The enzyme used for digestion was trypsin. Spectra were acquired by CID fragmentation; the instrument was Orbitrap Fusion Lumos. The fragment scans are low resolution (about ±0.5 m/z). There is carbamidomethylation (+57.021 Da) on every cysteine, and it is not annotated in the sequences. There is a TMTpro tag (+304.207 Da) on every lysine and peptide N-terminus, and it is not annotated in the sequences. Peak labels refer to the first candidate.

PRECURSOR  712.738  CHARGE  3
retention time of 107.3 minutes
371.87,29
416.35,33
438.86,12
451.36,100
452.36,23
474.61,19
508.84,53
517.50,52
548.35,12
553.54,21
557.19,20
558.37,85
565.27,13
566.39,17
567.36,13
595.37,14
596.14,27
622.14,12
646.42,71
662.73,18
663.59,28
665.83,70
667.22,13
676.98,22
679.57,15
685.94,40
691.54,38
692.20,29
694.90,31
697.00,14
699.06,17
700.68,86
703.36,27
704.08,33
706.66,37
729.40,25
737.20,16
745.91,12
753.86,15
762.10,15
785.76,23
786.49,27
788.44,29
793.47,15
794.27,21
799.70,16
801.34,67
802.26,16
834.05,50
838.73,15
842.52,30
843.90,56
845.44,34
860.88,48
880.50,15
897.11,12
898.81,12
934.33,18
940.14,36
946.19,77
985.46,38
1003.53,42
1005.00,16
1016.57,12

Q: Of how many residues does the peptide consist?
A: Length: 19 residues.

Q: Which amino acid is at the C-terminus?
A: R = arginine.

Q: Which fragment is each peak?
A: 416.35 = y4; 517.50 = y5; 595.37 = y13²⁺; 596.14 = b9²⁺; 646.42 = b10²⁺; 703.36 = b12²⁺; 737.20 = y16²⁺; 753.86 = b13²⁺; 788.44 = y8; 845.44 = y9; 860.88 = b15²⁺; 946.19 = b17²⁺; 1003.53 = y11; 1016.57 = b7-H2O

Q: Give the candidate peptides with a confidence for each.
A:
1. LDMLVASVGTGGTITGIAR, probability 0.99

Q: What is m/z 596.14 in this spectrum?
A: Ion b9²⁺ is the peak at m/z 596.14: the first 9 residues (LDMLVASVG), charge 2+.

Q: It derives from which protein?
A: Cystathionine beta-synthase (CBS, P35520), residues 248 to 266.